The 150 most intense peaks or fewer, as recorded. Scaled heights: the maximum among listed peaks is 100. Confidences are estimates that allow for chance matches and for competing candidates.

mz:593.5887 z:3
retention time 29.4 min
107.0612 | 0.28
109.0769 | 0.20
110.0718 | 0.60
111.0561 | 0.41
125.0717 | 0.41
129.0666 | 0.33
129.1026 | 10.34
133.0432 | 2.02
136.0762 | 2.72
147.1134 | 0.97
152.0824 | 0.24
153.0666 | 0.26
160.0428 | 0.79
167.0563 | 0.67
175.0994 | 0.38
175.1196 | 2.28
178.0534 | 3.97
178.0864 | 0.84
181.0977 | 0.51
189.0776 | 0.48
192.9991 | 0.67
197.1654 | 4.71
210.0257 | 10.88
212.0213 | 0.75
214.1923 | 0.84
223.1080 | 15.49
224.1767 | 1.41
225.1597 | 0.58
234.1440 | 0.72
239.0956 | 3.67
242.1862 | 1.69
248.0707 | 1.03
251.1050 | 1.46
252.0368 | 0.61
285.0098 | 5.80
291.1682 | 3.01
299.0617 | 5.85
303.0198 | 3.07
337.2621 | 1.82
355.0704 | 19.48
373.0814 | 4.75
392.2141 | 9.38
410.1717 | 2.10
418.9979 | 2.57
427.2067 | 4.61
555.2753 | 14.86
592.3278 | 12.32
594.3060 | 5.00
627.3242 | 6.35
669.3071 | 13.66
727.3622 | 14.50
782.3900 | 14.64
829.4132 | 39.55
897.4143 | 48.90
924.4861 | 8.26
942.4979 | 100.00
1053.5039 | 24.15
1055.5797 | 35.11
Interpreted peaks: 110.0718 -> imm(H), 133.0432 -> imm(C(cam)), 136.0762 -> imm(Y), 175.1196 -> y1, 223.1080 -> a2, 251.1050 -> b2, 410.1717 -> y3-NH3, 427.2067 -> y3, 669.3071 -> y5, 782.3900 -> y6, 897.4143 -> y7, 1053.5039 -> y9
Proposed sequence: SYC(+57.02)SNNGVDLNQHDR (confident, 99%)
PTMs: carbamidomethylation on C3 | Chemical formula: C70H107N25O28S | Calculated mass: 1777.7438 Da | Precursor error: +0.3 ppm | Backbone bonds with an ion: 7 of 14 | Species: Chlamydomonas reinhardtii | Residues the ladder does not order: S1-Y2, C3-N6, G7-V8, N11-Q12, H13-D14

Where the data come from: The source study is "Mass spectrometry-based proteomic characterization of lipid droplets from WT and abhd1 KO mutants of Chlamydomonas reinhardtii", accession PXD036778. This sample is of Chlamydomonas reinhardtii origin. Conditions of this sample: material: isolated lipid droplets; treatment: nitrogen starvation; genotype: wild type. Enzymatic digestion was performed using trypsin. Data acquired on Q Exactive HF.